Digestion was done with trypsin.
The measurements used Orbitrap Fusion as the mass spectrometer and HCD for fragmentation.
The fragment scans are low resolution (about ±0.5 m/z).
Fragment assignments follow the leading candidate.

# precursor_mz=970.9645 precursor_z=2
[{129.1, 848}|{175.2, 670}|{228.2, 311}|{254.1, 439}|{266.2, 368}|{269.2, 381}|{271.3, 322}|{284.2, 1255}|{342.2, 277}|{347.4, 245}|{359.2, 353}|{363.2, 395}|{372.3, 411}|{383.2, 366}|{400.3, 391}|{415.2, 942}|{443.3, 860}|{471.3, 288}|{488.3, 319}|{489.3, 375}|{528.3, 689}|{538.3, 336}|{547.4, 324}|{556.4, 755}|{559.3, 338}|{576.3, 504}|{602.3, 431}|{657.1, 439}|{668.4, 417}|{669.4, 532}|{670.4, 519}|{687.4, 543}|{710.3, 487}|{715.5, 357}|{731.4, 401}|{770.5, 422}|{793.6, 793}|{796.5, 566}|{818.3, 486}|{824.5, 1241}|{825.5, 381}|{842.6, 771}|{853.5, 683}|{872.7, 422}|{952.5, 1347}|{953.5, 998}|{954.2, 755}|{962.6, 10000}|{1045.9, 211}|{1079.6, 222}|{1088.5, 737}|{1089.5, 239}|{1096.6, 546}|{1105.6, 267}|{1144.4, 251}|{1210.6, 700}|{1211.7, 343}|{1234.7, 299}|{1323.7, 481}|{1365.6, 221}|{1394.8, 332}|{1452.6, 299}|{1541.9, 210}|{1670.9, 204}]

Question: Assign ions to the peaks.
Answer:
ion	m/z
y1 +R	175.2
y4 +LSN	489.3
y5 +S	576.3
y7 +NY	853.5
y9 +NE	1096.6
y10 +N	1210.6
y11 +L	1323.7
y12 +A	1394.8
y13 +F	1541.9
y14 +E	1670.9
b3 +NRE	400.3
b4 +F	547.4
b6 +AL	731.4
b9 +NNE	1088.5
b11 +NY	1365.6
b12 +S	1452.6
y3-NH3	359.2
y4-H2O	471.3
y5-NH3	559.3
y9-NH3	1079.6
b2-NH3	254.1
b3-NH3	383.2
a3	372.3
b9 M+1	1089.5
y10 M+1	1211.7

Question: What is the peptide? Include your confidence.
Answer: NREFALNNENYSLSNR (0.99)